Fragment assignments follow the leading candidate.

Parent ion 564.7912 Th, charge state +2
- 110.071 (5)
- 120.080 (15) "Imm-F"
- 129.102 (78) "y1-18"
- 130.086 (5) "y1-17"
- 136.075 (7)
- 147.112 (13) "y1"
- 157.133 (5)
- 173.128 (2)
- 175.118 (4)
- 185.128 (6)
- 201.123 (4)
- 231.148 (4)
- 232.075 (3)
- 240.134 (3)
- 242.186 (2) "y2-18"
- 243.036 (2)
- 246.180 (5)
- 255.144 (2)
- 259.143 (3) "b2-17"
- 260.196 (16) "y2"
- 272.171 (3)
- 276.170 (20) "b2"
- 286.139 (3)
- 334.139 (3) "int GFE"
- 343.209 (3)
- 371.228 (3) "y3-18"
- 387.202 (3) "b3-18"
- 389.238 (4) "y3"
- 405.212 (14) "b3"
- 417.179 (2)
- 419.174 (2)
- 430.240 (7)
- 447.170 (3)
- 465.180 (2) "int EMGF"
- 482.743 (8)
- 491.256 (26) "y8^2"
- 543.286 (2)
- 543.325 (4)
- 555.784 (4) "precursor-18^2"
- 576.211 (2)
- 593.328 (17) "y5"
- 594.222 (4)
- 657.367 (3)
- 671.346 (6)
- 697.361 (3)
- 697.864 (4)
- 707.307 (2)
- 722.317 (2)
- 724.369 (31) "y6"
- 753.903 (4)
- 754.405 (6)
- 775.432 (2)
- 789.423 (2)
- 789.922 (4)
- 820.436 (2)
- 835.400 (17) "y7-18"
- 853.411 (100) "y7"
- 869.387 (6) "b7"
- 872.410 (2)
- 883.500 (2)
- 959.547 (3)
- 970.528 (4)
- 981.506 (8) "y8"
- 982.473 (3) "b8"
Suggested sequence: FKEMGFELK (firm)
Modified residues: none
Elemental formula: C53H81N11O14S
Intensity explained: 73%
Source protein: Ubiquitin-associated protein 1 (UBAP1, Q9NZ09)
Residues: 467-475
Organism: Homo sapiens
Measured neutral mass: 1127.568 Da
Order taken from the database: G5-F6

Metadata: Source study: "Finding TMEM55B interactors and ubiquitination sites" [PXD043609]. Sample species: Homo sapiens. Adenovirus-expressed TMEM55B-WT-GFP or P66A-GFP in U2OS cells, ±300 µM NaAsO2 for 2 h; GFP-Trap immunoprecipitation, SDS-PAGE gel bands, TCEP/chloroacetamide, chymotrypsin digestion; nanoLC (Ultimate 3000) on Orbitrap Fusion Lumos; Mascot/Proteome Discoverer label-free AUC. The peptide ions were fragmented by HCD; the mass spectrometer was Orbitrap Fusion Lumos.